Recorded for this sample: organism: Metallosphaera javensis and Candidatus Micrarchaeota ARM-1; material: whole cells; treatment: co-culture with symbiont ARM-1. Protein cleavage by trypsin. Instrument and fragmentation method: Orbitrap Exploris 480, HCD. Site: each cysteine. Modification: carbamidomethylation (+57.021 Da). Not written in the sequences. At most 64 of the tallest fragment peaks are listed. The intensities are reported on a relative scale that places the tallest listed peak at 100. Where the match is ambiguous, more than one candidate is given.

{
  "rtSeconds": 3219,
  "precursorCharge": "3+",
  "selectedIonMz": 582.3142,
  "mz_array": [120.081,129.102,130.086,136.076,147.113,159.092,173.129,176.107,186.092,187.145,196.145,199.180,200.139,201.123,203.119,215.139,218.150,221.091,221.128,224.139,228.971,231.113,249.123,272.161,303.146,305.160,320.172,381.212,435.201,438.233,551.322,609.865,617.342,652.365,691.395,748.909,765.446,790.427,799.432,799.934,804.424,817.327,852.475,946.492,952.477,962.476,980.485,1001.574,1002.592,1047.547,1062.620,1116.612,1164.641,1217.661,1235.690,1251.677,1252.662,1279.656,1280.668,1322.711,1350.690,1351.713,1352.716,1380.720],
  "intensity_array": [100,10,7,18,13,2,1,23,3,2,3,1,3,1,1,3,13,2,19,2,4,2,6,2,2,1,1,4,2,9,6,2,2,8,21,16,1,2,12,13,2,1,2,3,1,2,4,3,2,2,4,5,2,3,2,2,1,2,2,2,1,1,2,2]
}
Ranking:
1. FTDYRPLSITLGYAK [0.99]
Modified residues: none; Chemical formula: C82H125N19O23; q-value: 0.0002; Order not fixed by the main ion series: P6-L7
Annotation: 147.113: y1 +K; 218.150: y2 +A; 381.212: y3 +Y; 438.233: y4 +G; 551.322: y5 +L; 652.365: y6 +T; 765.446: y7 +I; 852.475: y8 +S; 1062.620: y10 +PL; 609.865: y11++ +R; 691.395: y12++ +Y; 748.909: y13++ +D; 799.432: y14++ +T; 249.123: b2 +FT; 980.485: b8; 129.102: y1-H2O; 130.086: y1-NH3; 200.139: y2-H2O; 201.123: y2-NH3; 790.427: y14-H2O++; 231.113: b2-H2O; 962.476: b8-H2O; 221.128: a2; 187.145: internal IT-CO; 215.139: internal IT; 221.091: internal GY; 272.161: internal TLG; 320.172: internal YR; 435.201: internal DYR; 120.081: imm. F; 136.076: imm. Y; 799.934: y14++ 13C